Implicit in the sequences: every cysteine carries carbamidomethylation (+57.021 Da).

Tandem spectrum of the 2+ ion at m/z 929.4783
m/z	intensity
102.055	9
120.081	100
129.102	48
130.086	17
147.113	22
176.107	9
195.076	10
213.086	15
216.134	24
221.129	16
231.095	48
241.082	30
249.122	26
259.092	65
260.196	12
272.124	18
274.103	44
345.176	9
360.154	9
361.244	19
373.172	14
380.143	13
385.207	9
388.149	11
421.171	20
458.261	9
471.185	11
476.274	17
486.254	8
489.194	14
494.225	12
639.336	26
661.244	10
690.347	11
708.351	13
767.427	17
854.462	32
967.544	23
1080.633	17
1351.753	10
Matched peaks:
* 147.113 = y1
* 260.196 = y2
* 361.244 = y3
* 476.274 = y4
* 639.336 = y5
* 767.427 = y6
* 854.462 = y7
* 967.544 = y8
* 1080.633 = y9
* 1351.753 = y12
* 259.092 = b2
* 129.102 = y1-H2O
* 130.086 = y1-NH3
* 458.261 = y4-H2O
* 241.082 = b2-H2O
* 388.149 = b3-H2O
* 489.194 = b4-H2O
* 661.244 = b6-H2O
* 102.055 = a1
* 231.095 = a2
* 216.134 = internal SK
* 221.129 = internal FT-CO
* 249.122 = internal FT
* 272.124 = internal GDV
* 274.103 = internal TGD
* 373.172 = internal TGDV
* 380.143 = internal YDT
* 385.207 = internal GDVL
* 421.171 = internal FTGD
* 494.225 = internal SKYD
* 120.081 = F immonium
Putative peptide: EEFTGDVLLSKYDTLK - 99%
Formula: C84H132N18O29
Calculated mass: 1856.9408 Da
Mass error: +0.7 ppm
Share of listed intensity explained: 89%
Precursor neutral mass: 1856.942 Da

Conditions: Sample conditions: run type: standard. The method of fragmentation was HCD. No biological sample was used; the peptides were synthesised.